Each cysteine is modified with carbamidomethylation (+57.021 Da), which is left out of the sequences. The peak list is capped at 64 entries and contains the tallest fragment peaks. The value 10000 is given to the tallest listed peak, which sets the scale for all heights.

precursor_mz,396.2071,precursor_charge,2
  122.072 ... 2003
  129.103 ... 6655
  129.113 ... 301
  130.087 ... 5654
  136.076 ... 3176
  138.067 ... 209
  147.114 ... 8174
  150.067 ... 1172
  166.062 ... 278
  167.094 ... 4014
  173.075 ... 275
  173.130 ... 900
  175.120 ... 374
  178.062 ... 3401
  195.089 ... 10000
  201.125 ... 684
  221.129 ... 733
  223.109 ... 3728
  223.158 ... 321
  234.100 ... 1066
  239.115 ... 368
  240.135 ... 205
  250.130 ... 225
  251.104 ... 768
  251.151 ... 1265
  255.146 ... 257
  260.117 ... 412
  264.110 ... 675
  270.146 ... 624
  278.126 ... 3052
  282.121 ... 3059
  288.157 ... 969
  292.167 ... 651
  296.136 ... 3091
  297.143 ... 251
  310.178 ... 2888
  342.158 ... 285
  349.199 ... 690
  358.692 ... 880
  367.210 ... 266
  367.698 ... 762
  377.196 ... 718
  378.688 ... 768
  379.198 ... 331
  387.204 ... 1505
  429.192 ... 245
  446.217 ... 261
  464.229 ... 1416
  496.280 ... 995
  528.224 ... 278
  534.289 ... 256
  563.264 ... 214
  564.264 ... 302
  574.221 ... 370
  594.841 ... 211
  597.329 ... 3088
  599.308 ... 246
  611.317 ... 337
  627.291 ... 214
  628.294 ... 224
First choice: GHTVSYK, probability 0.99
Modifications: none
Monoisotopic mass: 790.3974 Da
Backbone bonds with an ion: 5 of 6
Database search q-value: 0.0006
Measured neutral mass: 790.400 Da
Matched peaks:
147.114 y1
310.178 y2
496.280 y4
597.329 y5
367.698 y6^2
195.089 b2
296.136 b3
129.103 y1-H2O
130.087 y1-NH3
292.167 y2-H2O
379.198 y3-H2O
358.692 y6-H2O^2
278.126 b3-H2O
377.196 b4-H2O
464.229 b5-H2O
627.291 b6-H2O
167.094 a2
387.204 prec-H2O^2
173.130 int. TV-CO
201.125 int. TV
223.109 int. SY-CO
239.115 int. HT
251.104 int. SY
270.146 int. TVS-H2O
288.157 int. TVS
136.076 imm(Y)

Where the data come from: The material is from Arabidopsis thaliana. The sample: strain: Col-0; genotype: wild type; material: seedlings (cotyledons); treatment: lincomycin; time: 6 days after sowing; extract: soluble protein fraction. The proteins had been digested by trypsin. Spectra were acquired on Q Exactive.